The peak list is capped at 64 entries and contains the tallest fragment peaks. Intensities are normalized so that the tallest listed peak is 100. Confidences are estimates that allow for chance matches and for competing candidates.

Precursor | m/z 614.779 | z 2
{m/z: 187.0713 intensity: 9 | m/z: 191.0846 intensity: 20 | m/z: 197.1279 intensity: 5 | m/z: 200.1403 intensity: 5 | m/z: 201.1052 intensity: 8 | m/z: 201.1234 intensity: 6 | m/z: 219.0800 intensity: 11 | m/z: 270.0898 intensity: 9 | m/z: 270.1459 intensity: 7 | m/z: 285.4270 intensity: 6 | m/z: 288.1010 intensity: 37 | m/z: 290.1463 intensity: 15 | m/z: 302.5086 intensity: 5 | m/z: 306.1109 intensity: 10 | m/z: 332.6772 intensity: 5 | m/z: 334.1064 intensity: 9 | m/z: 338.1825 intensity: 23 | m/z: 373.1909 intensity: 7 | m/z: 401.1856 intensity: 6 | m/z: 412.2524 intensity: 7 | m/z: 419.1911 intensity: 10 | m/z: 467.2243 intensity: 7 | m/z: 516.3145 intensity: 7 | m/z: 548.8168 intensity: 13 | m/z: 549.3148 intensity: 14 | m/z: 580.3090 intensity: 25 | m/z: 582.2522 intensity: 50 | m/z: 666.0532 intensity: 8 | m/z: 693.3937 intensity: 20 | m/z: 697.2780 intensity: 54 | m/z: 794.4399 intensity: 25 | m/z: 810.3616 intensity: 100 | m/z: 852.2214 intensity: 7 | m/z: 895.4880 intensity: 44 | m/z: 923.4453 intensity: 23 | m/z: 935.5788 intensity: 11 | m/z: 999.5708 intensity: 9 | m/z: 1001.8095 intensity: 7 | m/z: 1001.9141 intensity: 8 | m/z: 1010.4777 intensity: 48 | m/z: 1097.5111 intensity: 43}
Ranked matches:
1. MSSILDYEDR | firm, 99%
Chemical formula: C51H81N13O20S
Explained intensity: 58%
Bonds covered: 8 of 9
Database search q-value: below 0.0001
From protein: Beta-ketoacyl-[acyl-carrier-protein] synthase III (fabH, Q8KAP2)
Position in protein: 143-152
Taxon: Chlorobaculum tepidum
Observed mass: 1227.543 Da
Order not fixed by the main ion series: D9-R10
Peak labels:
191.0846	a2
201.1234	int. SI
219.0800	b2
288.1010	b3-H2O
290.1463	y2
306.1109	b3
401.1856	b4-H2O
419.1911	b4
582.2522	y4
697.2780	y5
810.3616	b7
923.4453	y7
1010.4777	y8
1097.5111	y9
Further peaks fit a co-eluting peptide: DAM[Oxidation]TTLLEYR, charge 2, m/z 614.80; its peaks: b2 187.0713, b3 334.1064, y2 338.1825, y3 467.2243, y4 580.3090, y5 693.3937, y6 794.4399, y7 895.4880

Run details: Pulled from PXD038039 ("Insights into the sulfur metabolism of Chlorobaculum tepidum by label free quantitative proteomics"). The sample was sourced from Chlorobaculum tepidum TLS. The sample: material: whole cell lysate; time: 20 hours post incubation. Proteins were subjected to digestion with trypsin. Fragmentation mode: HCD.